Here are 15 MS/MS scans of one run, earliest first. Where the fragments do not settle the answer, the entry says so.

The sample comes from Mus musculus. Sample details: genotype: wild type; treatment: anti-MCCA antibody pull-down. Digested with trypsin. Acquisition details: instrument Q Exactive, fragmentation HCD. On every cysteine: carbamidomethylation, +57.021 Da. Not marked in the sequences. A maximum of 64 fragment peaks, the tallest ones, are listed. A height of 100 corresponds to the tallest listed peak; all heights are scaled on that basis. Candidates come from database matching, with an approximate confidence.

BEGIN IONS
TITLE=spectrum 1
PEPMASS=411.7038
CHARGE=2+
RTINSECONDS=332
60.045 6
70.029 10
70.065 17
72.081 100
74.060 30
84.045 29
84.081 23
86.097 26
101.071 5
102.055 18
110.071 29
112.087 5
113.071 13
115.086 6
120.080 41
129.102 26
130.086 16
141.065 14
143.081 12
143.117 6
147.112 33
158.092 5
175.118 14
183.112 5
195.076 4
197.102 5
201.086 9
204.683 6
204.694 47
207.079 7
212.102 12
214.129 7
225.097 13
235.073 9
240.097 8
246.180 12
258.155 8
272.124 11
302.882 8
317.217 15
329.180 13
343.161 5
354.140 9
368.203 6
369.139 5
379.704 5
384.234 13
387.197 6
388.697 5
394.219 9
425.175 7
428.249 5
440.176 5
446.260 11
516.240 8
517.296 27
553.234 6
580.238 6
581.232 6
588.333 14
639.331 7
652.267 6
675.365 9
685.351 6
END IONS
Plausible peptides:
- M(ox)SAAEAVK - 0.99
Mods: oxidation on M1; Protein: Desmoplakin (Dsp, E9Q557); Protein positions: 2719-2726; Organism: Mus musculus
Assigned peaks: 60.045 immonium S, 72.081 immonium V, 84.045 immonium E-H2O, 84.081 immonium K-NH3, 102.055 immonium E, 129.102 y1-H2O+, 130.086 y1-NH3+, 147.112 y1+, 207.079 a2+, 235.073 b2+, 246.180 y2+, 272.124 internal AAE, 317.217 y3+, 329.180 y7-H2O++, 343.161 internal AAEA, 379.704 precursor-CH4SO++, 428.249 y4-H2O+, 446.260 y4+, 517.296 y5+, 588.333 y6+, 675.365 y7+

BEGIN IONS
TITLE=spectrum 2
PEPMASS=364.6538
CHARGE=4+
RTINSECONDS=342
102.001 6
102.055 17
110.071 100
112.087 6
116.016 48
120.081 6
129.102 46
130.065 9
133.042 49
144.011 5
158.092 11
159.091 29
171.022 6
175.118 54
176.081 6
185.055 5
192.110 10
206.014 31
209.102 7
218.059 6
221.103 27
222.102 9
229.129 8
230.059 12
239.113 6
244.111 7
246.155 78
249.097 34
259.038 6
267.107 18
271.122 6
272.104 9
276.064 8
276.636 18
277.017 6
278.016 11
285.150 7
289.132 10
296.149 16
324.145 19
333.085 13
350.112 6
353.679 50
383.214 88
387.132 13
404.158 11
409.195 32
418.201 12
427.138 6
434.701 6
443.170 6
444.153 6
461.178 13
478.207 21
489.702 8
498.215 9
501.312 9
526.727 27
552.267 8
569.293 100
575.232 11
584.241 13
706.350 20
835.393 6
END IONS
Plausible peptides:
- KCDGCEHWHAR - 0.99
Mods: only the fixed ones; Protein: Laminin subunit alpha-2 (Lama2, Q60675); Protein positions: 1552-1562; Organism: Mus musculus
Assigned peaks: 102.055 immonium E, 110.071 immonium H, 112.087 immonium R-NH3, 133.042 immonium C(cam), 158.092 y1-NH3+, 159.091 immonium W, 175.118 y1+, 192.110 y3++, 209.102 internal HA, 218.059 internal GC, 229.129 y2-NH3+, 239.113 internal EH-CO, 246.155 y2+, 249.097 internal EH-H2O, 267.107 internal EH, 271.122 b2-H2O+, 272.104 b2-NH3+, 276.064 internal CD, 276.636 y4-NH3++, 285.150 y4++, 289.132 b2+, 296.149 internal HW-CO, 324.145 internal HW, 333.085 internal CDG, 353.679 y5++, 383.214 y3+, 387.132 b3-NH3+, 404.158 b3+, 409.195 y6-H2O++, 418.201 y6++, 427.138 internal CEH, 443.170 y10+++, 461.178 b4+, 489.702 y7-NH3++, 498.215 y7++, 526.727 y8++, 552.267 y4-NH3+, 569.293 y4+, 575.232 y9-H2O++, 584.241 y9++, 706.350 y5+, 835.393 y6+

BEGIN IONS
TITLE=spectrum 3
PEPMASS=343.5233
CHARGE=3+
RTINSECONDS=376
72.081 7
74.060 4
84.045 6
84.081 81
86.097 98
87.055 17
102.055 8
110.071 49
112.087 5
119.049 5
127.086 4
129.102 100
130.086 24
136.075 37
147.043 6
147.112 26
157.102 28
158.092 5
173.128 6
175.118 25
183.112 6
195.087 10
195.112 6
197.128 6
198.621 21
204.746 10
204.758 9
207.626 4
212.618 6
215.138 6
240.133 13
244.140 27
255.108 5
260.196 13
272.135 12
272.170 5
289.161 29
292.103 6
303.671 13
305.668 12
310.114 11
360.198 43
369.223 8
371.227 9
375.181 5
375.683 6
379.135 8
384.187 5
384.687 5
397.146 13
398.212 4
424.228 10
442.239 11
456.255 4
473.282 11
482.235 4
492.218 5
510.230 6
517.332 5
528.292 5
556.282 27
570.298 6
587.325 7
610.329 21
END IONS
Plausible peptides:
- RSPTNLANR - 0.99
Mods: none; Protein: Basement membrane-specific heparan sulfate proteoglycan core protein (Hspg2, Q05793); Protein positions: 3029-3037; Organism: Mus musculus
Assigned peaks: 74.060 immonium T, 86.097 immonium L/I, 87.055 immonium N, 112.087 immonium R-NH3, 158.092 y1-NH3+, 175.118 y1+, 212.618 b4-H2O++, 244.140 b2+, 272.135 y2-NH3+, 289.161 y2+, 360.198 y3+, 424.228 b4-H2O+, 442.239 b4+, 456.255 y4-NH3+, 473.282 y4+, 556.282 b5+, 570.298 y5-NH3+, 587.325 y5+
Apparently also in the isolation window: HGDSLKEIK/3 at m/z 342.86, with 147.112 y1+, 195.087 b2+, 260.196 y2+, 310.114 b3+, 397.146 b4+, 510.230 b5+, 517.332 y4+

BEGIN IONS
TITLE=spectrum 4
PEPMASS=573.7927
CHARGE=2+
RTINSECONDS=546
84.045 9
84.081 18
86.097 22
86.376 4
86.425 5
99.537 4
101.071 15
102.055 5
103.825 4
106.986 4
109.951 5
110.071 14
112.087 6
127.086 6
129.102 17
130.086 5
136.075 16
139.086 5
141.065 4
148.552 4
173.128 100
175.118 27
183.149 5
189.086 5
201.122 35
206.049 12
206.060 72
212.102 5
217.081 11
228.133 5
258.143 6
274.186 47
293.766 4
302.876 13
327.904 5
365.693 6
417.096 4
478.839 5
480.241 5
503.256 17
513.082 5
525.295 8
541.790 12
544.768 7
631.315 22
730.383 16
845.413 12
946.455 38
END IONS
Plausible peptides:
- TVTDVQGGDVR - 0.99
Mods: none; Protein: Xin actin-binding repeat-containing protein 2 (Xirp2, Q4U4S6); Protein positions: 1035-1045; Organism: Mus musculus
Assigned peaks: 84.045 immonium Q-NH3, 101.071 immonium Q, 112.087 immonium R-NH3, 173.128 a2+, 175.118 y1+, 189.086 internal TD-CO, 201.122 b2+, 217.081 internal TD, 228.133 internal VQ, 274.186 y2+, 365.693 y7++, 503.256 y5+, 631.315 y6+, 730.383 y7+, 845.413 y8+, 946.455 y9+

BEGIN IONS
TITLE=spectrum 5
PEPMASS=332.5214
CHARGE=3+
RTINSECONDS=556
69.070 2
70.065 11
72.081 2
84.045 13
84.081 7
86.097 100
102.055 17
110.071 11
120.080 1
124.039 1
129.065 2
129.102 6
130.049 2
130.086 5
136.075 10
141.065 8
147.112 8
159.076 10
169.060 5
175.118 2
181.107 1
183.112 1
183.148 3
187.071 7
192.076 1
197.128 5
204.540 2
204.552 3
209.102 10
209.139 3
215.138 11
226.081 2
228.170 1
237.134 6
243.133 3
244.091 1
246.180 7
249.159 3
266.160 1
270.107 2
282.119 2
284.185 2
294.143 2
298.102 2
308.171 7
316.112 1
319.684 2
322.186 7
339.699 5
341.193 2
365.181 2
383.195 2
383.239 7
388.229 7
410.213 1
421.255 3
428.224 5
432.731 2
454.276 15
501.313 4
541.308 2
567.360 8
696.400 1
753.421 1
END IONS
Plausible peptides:
- LELEGHIGK - 0.75
- other - 0.25
Assigned peaks: 84.045 immonium E-H2O, 84.081 immonium K-NH3, 86.097 immonium L/I, 102.055 immonium E, 110.071 immonium H, 129.102 y1-H2O+, 130.086 y1-NH3+, 147.112 y1+, 159.076 internal EG-CO, 169.060 internal EG-H2O, 187.071 internal EG, 215.138 a2+, 243.133 b2+, 308.171 internal GHI, 432.731 y8-H2O++, 454.276 y4+, 753.421 y7+

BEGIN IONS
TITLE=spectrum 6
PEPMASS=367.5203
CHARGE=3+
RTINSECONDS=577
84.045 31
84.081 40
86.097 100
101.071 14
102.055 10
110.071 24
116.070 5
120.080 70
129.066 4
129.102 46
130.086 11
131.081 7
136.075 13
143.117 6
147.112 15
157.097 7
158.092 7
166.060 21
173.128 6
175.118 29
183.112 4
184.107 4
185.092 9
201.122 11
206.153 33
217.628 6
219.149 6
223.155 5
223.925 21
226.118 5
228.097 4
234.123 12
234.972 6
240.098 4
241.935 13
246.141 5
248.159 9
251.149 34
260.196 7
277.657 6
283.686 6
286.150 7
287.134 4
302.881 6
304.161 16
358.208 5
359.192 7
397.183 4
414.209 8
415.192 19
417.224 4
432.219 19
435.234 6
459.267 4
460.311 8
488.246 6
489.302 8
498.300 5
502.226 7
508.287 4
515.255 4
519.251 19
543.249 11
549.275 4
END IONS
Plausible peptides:
- IHPSFSQER - 0.99
Mods: none; Protein: Isoform 3 of Titin (Ttn, A2ASS6-3); Protein positions: 4028-4036; Organism: Mus musculus
Assigned peaks: 84.045 immonium E-H2O, 86.097 immonium L/I, 101.071 immonium Q, 102.055 immonium E, 110.071 immonium H, 120.080 immonium F, 157.097 internal PS-CO, 158.092 y1-NH3+, 175.118 y1+, 185.092 internal PS, 223.155 a2+, 251.149 b2+, 286.150 y2-H2O+, 287.134 y2-NH3+, 304.161 y2+, 414.209 y3-H2O+, 415.192 y3-NH3+, 417.224 b4-H2O+, 432.219 y3+, 435.234 b4+, 502.226 y4-NH3+, 519.251 y4+

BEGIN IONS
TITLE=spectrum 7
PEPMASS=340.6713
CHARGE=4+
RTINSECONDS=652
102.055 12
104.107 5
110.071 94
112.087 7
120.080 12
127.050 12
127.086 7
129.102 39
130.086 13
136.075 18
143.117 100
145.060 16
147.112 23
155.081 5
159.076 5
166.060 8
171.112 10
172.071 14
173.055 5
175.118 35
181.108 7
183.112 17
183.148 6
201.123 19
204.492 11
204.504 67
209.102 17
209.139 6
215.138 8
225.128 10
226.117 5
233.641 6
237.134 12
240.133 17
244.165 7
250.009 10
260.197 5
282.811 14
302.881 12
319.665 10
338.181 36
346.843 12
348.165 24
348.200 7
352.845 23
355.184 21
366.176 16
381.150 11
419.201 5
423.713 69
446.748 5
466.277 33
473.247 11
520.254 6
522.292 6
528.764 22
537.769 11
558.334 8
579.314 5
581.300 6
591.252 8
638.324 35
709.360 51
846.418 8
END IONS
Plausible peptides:
- DGIEVHAGDKYR - 0.99
Mods: none; Protein: Titin (Ttn, A2ASS6); Protein positions: 2216-2227; Organism: Mus musculus
Assigned peaks: 102.055 immonium E, 110.071 immonium H, 112.087 immonium R-NH3, 136.075 immonium Y, 143.117 internal GI-CO, 145.060 a2+, 171.112 internal GI, 173.055 b2+, 175.118 y1+, 181.108 internal HA-CO, 209.102 internal HA, 209.139 internal VH-CO, 225.128 y3-NH3++, 233.641 y3++, 237.134 internal VH, 282.811 y7+++, 319.665 y5++, 338.181 y2+, 348.165 internal EVH-H2O, 355.184 y6++, 366.176 internal EVH, 381.150 internal HAGD, 423.713 y7++, 466.277 y3+, 473.247 y8++, 528.764 y9-H2O++, 537.769 y9++, 581.300 y4+, 638.324 y5+, 709.360 y6+, 846.418 y7+

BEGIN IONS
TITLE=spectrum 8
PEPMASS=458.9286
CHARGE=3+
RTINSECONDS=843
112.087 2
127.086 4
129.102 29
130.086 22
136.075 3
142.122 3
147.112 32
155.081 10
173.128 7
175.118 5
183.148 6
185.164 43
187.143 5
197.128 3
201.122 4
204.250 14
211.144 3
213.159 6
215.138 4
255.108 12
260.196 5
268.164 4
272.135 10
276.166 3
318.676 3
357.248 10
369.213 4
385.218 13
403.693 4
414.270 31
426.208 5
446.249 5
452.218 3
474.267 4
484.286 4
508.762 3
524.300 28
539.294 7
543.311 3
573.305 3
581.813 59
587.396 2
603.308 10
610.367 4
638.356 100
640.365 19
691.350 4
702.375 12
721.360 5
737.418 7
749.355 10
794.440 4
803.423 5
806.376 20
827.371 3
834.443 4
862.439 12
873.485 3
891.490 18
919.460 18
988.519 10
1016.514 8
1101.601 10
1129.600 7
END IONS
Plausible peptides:
- VLDRPGPPEGPLK - 0.99
Mods: none; Protein: Titin (Ttn, A2ASS6); Protein positions: 26587-26599; Organism: Mus musculus
Assigned peaks: 112.087 immonium R-NH3, 127.086 internal PG-CO, 129.102 y1-H2O+, 130.086 y1-NH3+, 147.112 y1+, 155.081 internal PG, 183.148 internal PL-CO, 185.164 a2+, 211.144 internal PL, 213.159 b2+, 260.196 y2+, 268.164 internal GPL, 272.135 internal DR, 357.248 y3+, 369.213 y7++, 385.218 internal LDR, 414.270 y4+, 426.208 internal DRPG, 446.249 y9++, 484.286 b4+, 524.300 y10++, 543.311 y5+, 573.305 y11-NH3++, 581.813 y11++, 610.367 a6+, 638.356 b6+, 640.365 y6+, 737.418 y7+, 794.440 y8+, 873.485 y9-H2O+, 891.490 y9+

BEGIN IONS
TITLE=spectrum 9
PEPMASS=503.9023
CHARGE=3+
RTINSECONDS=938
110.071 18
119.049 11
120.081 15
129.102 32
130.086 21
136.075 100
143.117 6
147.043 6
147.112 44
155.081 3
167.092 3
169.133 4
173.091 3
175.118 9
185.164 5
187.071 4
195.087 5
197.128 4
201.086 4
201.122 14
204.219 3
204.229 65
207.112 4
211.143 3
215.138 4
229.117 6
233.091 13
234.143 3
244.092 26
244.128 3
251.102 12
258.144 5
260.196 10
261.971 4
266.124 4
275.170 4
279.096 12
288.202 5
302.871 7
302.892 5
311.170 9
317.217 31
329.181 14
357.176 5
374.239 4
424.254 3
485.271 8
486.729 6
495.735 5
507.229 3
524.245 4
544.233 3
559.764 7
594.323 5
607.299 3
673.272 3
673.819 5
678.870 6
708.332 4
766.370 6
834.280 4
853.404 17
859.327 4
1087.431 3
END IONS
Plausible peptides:
- YDIAGHSGDGYNIK - 0.99
Mods: none; Protein: von Willebrand factor A domain-containing protein 8 (Vwa8, Q8CC88); Protein positions: 1758-1771; Organism: Mus musculus
Assigned peaks: 110.071 immonium H, 129.102 y1-H2O+, 130.086 y1-NH3+, 136.075 immonium Y, 147.112 y1+, 167.092 internal GH-CO, 195.087 internal GH, 201.122 internal DI-CO, 229.117 internal DI, 251.102 a2+, 260.196 y2+, 266.124 internal AGH, 279.096 b2+, 357.176 internal DIAG, 374.239 y3+, 486.729 y9-H2O++, 495.735 y9++, 524.245 y10++, 559.764 y11++, 594.323 y5+, 607.299 y12-H2O++, 673.819 y13++, 766.370 y7+, 853.404 y8+

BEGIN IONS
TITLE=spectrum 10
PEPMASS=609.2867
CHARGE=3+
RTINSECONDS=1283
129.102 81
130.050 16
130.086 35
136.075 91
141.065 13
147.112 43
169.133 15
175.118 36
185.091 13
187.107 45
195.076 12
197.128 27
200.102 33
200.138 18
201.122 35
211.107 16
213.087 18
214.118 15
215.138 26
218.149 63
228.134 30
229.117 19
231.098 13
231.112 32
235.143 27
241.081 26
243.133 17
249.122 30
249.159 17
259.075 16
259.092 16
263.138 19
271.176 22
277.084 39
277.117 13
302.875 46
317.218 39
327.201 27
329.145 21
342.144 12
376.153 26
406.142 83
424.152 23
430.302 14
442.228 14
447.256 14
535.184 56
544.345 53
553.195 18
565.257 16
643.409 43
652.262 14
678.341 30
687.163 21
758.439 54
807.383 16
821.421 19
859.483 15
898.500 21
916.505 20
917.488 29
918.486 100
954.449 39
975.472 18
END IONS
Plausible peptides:
- EFM(ox)EVEEGTDVNIVAK - 0.99
Mods: oxidation on M3; Protein: Titin (Ttn, A2ASS6); Protein positions: 17913-17928; Organism: Mus musculus
Assigned peaks: 129.102 y1-H2O+, 130.086 y1-NH3+, 147.112 y1+, 200.138 y2-H2O+, 201.122 y2-NH3+, 218.149 y2+, 249.122 a2+, 277.117 b2+, 317.218 y3+, 327.201 internal VNI, 329.145 internal DVN, 376.153 internal M(ox)EV, 406.142 b3-H2O+, 424.152 b3+, 430.302 y4+, 442.228 internal DVNI, 535.184 b4-H2O+, 544.345 y5+, 553.195 b4+, 643.409 y6+, 652.262 b5+, 758.439 y7+, 859.483 y8+, 898.500 y9-H2O+, 916.505 y9+

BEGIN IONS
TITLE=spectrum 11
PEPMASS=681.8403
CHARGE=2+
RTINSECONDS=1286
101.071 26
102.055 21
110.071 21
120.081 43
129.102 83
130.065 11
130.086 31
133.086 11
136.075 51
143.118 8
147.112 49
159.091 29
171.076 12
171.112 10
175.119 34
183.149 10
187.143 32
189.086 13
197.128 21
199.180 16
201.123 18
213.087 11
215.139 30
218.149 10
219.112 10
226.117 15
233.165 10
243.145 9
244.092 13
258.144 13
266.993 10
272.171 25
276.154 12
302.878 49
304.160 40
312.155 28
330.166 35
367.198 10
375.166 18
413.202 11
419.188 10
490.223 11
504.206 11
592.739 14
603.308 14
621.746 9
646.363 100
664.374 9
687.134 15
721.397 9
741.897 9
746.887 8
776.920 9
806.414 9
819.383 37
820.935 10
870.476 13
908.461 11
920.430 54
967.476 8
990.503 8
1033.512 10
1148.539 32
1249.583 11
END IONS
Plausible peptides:
- ITDLTSELADER - 0.99
Mods: none; Protein: Myosin XVIIIb (Myo18b, E9PV66); Protein positions: 1479-1490; Organism: Mus musculus
Assigned peaks: 102.055 immonium E, 175.119 y1+, 187.143 a2+, 197.128 b2-H2O+, 215.139 b2+, 304.160 y2+, 312.155 b3-H2O+, 330.166 b3+, 419.188 y3+, 490.223 y4+, 603.308 y5+, 819.383 y7+, 920.430 y8+, 1033.512 y9+, 1148.539 y10+, 1249.583 y11+

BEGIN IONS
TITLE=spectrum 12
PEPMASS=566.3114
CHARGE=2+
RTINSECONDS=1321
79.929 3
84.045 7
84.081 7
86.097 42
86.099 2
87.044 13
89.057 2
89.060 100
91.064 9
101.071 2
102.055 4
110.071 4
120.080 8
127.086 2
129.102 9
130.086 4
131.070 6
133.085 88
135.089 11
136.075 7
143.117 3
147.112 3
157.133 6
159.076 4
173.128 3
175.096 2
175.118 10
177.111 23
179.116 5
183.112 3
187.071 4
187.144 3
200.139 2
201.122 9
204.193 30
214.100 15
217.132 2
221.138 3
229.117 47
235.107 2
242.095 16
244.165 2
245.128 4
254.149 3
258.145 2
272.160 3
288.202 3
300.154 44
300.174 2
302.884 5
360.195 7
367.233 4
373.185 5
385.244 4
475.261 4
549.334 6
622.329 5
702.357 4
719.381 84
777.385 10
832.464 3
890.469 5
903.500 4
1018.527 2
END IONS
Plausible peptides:
- LDAIPFQTAR - 0.99
Mods: none; Protein: Nebulin-related-anchoring protein (Nrap, Q80XB4); Protein positions: 1528-1537; Organism: Mus musculus
Assigned peaks: 84.045 immonium Q-NH3, 86.097 immonium L/I, 101.071 immonium Q, 120.080 immonium F, 175.118 y1+, 201.122 a2+, 229.117 b2+, 272.160 a3+, 300.154 b3+, 360.195 y6++, 373.185 internal PFQ, 475.261 y4+, 622.329 y5+, 702.357 y6-NH3+, 719.381 y6+, 832.464 y7+, 903.500 y8+, 1018.527 y9+

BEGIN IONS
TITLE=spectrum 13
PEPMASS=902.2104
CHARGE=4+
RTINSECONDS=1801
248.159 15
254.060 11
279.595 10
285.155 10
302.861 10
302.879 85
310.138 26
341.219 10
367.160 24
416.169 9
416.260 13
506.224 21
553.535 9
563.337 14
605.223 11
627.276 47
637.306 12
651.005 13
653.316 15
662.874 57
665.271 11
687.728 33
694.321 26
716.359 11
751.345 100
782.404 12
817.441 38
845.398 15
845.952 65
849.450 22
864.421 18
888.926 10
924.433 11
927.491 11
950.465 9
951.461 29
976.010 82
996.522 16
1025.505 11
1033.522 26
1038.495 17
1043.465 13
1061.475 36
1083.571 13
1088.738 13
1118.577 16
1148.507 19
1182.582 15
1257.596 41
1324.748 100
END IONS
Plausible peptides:
- YGVGEPLESEPVLAVDPYGPPDPPKNPEVTTITK - 0.90
Mods: none; Protein: Titin (Ttn, A2ASS6); Protein positions: 23424-23457; Organism: Mus musculus
Assigned peaks: 248.159 y2+, 310.138 internal PPD, 367.160 internal GPPD, 506.224 b5+, 563.337 y5+, 627.276 internal PYGPPD, 651.005 y18+++, 653.316 internal PLESEP, 662.874 y12++, 716.359 b7+, 817.441 y15++, 845.398 b8+, 845.952 y16++, 927.491 y17++, 976.010 y18++, 1033.522 y19++, 1043.465 b10-H2O+, 1061.475 b10+, 1118.577 y21++, 1257.596 b12+, 1324.748 y12+

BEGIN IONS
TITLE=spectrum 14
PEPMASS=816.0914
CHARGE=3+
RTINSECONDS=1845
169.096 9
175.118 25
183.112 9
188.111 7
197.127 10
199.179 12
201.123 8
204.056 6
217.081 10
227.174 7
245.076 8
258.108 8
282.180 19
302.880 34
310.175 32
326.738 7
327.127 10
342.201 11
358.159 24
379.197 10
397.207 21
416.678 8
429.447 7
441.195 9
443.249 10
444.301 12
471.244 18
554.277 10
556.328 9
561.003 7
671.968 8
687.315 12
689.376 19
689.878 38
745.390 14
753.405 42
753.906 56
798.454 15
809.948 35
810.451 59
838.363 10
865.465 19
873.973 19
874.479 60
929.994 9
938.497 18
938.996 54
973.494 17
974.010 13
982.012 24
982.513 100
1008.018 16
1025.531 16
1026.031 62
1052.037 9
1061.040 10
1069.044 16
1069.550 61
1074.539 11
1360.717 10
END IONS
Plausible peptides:
- (pyro)-QVVSSSEQLQSYQAEIIELRR - 0.99
Mods: cyclisation to pyroglutamate on the N-terminus
Assigned peaks: 175.118 y1+, 183.112 a2+, 282.180 a3+, 310.175 b3+, 379.197 b4-H2O+, 397.207 b4+, 444.301 y3+, 689.376 y11++, 753.405 y12++, 753.906 y12++ isotope, 809.948 y13++, 810.451 y13++ isotope, 865.465 y14-NH3++, 873.973 y14++, 938.497 y15++, 973.494 y16-NH3++, 982.012 y16++, 1025.531 y17++, 1069.044 y18++, 1360.717 y11-NH3+

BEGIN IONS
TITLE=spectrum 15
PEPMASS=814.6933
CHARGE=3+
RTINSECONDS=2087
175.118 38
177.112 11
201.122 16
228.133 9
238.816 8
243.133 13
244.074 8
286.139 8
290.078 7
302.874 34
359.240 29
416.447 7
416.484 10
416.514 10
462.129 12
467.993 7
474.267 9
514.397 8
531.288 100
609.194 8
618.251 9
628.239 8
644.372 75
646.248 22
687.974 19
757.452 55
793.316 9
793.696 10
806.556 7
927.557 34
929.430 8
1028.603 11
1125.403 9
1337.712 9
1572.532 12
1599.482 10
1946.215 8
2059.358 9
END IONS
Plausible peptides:
- EGAECVFCGDECTGLLLGDLAR - 0.99
Mods: only the fixed ones; Protein: Laminin subunit alpha-2 (Lama2, Q60675); Protein positions: 1563-1584; Organism: Mus musculus
Assigned peaks: 175.118 y1+, 286.139 internal LGD, 290.078 internal EC, 359.240 y3+, 462.129 internal CGDE, 474.267 y4+, 531.288 y5+, 618.251 a6+, 628.239 b6-H2O+, 644.372 y6+, 646.248 b6+, 757.452 y7+, 793.316 b7+, 927.557 y9+, 1028.603 y10+, 1125.403 b10+, 1572.532 b14+